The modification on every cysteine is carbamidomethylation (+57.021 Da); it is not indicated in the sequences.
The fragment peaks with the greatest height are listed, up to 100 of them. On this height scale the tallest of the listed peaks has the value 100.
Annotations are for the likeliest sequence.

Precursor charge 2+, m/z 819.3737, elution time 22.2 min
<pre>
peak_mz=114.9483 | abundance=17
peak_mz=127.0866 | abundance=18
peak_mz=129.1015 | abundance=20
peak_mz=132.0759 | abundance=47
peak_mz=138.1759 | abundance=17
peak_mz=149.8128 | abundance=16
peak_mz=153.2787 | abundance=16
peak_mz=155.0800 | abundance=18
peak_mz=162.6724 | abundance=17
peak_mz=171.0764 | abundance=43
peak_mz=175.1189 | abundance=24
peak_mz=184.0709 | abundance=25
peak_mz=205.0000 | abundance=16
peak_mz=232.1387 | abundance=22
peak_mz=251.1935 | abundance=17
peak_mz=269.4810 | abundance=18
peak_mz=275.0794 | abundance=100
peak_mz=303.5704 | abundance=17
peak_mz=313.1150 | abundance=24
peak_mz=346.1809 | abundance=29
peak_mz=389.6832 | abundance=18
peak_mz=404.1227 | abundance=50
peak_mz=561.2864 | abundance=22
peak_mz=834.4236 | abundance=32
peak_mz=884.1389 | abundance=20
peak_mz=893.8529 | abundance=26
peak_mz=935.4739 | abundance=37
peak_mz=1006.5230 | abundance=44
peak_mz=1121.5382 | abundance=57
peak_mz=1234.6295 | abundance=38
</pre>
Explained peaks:
y1 +R	175.1189
y2 +G	232.1387
y3 +N	346.1809
y7	834.4236
y8 +T	935.4739
y9 +A	1006.5230
y10 +D	1121.5382
y11 +L	1234.6295
b2 +NC	275.0794
b3 +E	404.1227
Peptide: NCELDATCSIKNGR
Confidence: 99%
Modifications: only the fixed ones; Calculated mass: 1636.7297 Da; Precursor error: +1.9 ppm; Share of listed intensity explained: 50%; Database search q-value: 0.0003; Source protein: Coagulation factor IX (F9, P16296)

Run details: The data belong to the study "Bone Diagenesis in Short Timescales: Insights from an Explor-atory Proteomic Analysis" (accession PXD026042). Sample origin: Rattus rattus. Sample details: material: limb bone; extract: acid-insoluble guanidine hydrochloride extract. The protease used was trypsin. Mass spectrometer used: Q Exactive HF.